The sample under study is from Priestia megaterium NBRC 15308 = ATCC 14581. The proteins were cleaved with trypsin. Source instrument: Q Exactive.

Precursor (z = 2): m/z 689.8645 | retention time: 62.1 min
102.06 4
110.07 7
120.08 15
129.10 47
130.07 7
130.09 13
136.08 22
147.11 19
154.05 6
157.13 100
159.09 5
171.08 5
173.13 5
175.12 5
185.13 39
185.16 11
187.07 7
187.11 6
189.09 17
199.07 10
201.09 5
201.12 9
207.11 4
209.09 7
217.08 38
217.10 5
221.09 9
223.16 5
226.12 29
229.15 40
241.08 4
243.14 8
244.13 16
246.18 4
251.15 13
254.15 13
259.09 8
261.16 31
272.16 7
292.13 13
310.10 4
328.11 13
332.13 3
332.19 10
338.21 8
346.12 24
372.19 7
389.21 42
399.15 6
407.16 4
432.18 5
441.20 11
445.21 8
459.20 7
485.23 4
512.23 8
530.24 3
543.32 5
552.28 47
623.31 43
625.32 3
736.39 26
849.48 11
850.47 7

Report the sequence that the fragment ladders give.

Precursor at m/z 689.8645 and 2+, hence neutral mass 1377.714 Da.

y ions, from the C-terminus, starting at water plus a proton (19.018):
y1 147.11: +128.09 = K
y2 261.16: +114.05 = N
y3 332.19: +71.03 = A
y4 389.21: +57.02 = G
y5 552.28: +163.07 = Y
y6 623.31: +71.03 = A
y7 736.39: +113.08 = L/I
y8 849.48: +113.09 = L/I
Taking the last y ion from MH+ leaves 529.24 = a gap (residues unknown)

Stepping through the b ions from the N-terminus, beginning from a proton (1.007):
b2 185.13: +184.12 = a mass that would fit A + L/I
b3 272.16: +87.03 = S
b5 530.24: +258.08 = tentatively E + E

Together the steps give [gap 184.12]S[gap 258.08]LLAYGANK, with each open stretch written as its mass. Each L may be isoleucine.

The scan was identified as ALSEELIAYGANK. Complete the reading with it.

AL weighs 184.121, for the gap of 184.12.
EE weighs 258.085, for the gap of 258.08.
The whole peptide comes to 1377.714 Da, against 1377.714 measured.

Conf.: 0.99
Identified fragments:
mz,ion
157.13,a2
552.28,y5
129.10,y1-H2O
623.31,y6
389.21,y4
185.13,b2
217.08,int(SE)
261.16,y2
736.39,y7
346.12,int(SEE)
136.08,Imm-Y
147.11,y1
189.09,int(SE-CO)
244.13,y2-NH3
328.11,int(SEE-H2O)
292.13,int(AYG)
254.15,b3-H2O
130.09,y1-NH3
849.48,y8
199.07,int(SE-H2O)
332.19,y3
221.09,int(YG)
201.12,int(LS)
512.23,b5-H2O
259.09,int(EE)
372.19,y4-NH3
272.16,b3
173.13,int(LS-CO)
102.06,Imm-E
241.08,int(EE-H2O)
530.24,b5
625.32,b6-H2O